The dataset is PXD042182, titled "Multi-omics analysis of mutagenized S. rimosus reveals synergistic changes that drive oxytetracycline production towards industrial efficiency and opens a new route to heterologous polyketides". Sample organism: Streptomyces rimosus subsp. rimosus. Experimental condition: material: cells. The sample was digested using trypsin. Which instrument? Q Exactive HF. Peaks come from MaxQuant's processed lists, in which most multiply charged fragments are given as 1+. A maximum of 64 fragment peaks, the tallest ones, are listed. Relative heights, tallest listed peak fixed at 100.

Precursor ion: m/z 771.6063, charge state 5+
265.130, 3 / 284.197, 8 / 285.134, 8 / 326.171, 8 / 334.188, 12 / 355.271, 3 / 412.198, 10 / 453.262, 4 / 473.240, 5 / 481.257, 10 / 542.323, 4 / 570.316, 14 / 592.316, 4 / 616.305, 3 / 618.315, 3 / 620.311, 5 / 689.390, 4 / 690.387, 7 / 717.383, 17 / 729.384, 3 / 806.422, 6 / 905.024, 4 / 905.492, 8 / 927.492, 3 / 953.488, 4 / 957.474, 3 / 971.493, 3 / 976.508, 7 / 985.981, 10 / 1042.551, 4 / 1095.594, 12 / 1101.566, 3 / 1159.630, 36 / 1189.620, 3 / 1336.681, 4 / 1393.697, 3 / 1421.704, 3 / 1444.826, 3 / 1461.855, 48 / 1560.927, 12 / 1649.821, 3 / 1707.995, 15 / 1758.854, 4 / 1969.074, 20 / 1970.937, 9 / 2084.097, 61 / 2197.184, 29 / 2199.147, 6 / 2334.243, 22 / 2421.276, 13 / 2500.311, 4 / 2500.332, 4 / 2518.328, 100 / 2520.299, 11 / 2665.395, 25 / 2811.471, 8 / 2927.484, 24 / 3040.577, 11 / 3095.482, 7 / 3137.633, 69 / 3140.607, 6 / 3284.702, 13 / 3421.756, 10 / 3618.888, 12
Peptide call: VHPVHFPLDFFPSHIDC(+57.02)TFVPLRPGLVLTNPER
Estimated confidence: 99%
Lower-ranked matches: none
PTMs: carbamidomethylation on C17 | Calculated monoisotopic mass: 3852.9926 Da | Bonds covered: 20 of 32 | Protein: Inosamine-phosphate amidinotransferase 1 (strB1, A0ABY3ZDF8) | Position in protein: 236-268 | Observed mass: 3852.995 Da
What each peak is: y5 = 616.305 | y6 +L = 729.384 | y13 = 1461.855 | y14 +V = 1560.927 | y15 +F = 1707.995 | y16^2+ +T = 905.024 | y17 +C(+57.02) = 1969.074 | y18 +D = 2084.097 | y19 +I = 2197.184 | y20 +H = 2334.243 | y21 +S = 2421.276 | y22 +P = 2518.328 | y23 +F = 2665.395 | y25 +DF = 2927.484 | y25^3+ = 976.508 | y26 +L = 3040.577 | y27 +P = 3137.633 | y28 +F = 3284.702 | y29 +H = 3421.756 | b3 +VHP = 334.188 | b5 +VH = 570.316 | b6 +F = 717.383 | b9 +PLD = 1042.551 | b10 +F = 1189.620 | b11 +F = 1336.681 | y13-NH3 = 1444.826 | y22-H2O = 2500.311 | a5 = 542.323 | a6 = 689.390 | int. HF = 285.134 | int. PLD = 326.171 | int. FPLD = 473.240 | int. PVHF = 481.257 | int. PLDFF = 620.311